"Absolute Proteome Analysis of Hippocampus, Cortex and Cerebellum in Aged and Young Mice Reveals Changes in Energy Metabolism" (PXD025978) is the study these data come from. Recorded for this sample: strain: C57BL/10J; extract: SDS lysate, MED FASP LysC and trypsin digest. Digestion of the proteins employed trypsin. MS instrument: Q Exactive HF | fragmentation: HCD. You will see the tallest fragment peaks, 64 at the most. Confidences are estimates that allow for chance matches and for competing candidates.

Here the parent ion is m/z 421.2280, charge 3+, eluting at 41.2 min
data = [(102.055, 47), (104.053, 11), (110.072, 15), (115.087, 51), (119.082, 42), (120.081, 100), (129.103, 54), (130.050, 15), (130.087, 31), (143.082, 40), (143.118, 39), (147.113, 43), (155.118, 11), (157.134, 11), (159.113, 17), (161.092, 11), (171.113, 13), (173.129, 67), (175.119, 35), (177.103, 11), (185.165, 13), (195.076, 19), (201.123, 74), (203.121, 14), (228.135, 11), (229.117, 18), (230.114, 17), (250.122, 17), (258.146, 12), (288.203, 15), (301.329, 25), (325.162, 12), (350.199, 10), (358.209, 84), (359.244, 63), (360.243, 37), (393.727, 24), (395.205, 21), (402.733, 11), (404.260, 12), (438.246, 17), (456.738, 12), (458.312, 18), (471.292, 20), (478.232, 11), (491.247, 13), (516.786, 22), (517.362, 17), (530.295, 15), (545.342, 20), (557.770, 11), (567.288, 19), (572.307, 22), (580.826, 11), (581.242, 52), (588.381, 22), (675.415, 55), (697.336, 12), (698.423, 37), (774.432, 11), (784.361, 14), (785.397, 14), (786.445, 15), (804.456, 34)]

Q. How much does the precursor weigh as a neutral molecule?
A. The m/z less the proton mass (1.00728), all multiplied by 3, is 1260.662 Da.

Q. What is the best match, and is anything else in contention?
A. TQDLESALRTK (prob. 0.99)

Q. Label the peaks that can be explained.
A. [(147.11, "y1+"), (404.26, "y3+"), (588.38, "y5+"), (675.42, "y6+"), (804.46, "y7+"), (402.73, "y7++"), (516.79, "y9++"), (580.83, "y10++"), (230.11, "b2+"), (129.10, "y1-H2O+"), (130.09, "y1-NH3+"), (786.45, "y7-H2O+"), (393.73, "y7-H2O++"), (572.31, "y10-NH3++"), (102.06, "Imm-E")]

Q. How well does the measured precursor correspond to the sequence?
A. The computed m/z is 421.2297; the error is therefore -4.1 ppm.

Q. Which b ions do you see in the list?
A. b2.